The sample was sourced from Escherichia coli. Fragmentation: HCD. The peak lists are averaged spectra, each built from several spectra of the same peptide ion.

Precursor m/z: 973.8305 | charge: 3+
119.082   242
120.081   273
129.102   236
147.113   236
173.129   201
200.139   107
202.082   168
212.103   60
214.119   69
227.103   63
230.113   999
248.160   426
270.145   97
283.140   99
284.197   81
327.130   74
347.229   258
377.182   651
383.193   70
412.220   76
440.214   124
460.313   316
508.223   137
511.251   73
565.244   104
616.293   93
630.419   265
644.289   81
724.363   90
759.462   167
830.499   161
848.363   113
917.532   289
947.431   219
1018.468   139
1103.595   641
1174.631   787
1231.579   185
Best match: TQFMGPEGVANVSLSNIAGESAEGLLVTK
How sure: firm, 99%
Modifications: none
Molecular formula: C126H207N33O44S
Share of listed intensity explained: 85%
Bonds covered: 18 of 28
Source protein: Leu/Ile/Val-binding protein (livJ, P0AD96)
Residues: 243-271
Taxon: Escherichia coli
Identified fragments:
230.113	b2
1174.631	y12
377.182	b3
1103.595	y11
248.160	y2
460.313	y4
917.532	y9
120.081	imm(F)
630.419	y6
347.229	y3
129.102	y1-H2O
147.113	y1
947.431	b9
1231.579	b12
202.082	int SN
759.462	y7
830.499	y8
1018.468	b10
508.223	b4
848.363	b8
565.244	b5
284.197	int GLL
644.289	b6-H2O
383.193	int PEGV
214.119	int NV
227.103	int PE
212.103	b2-H2O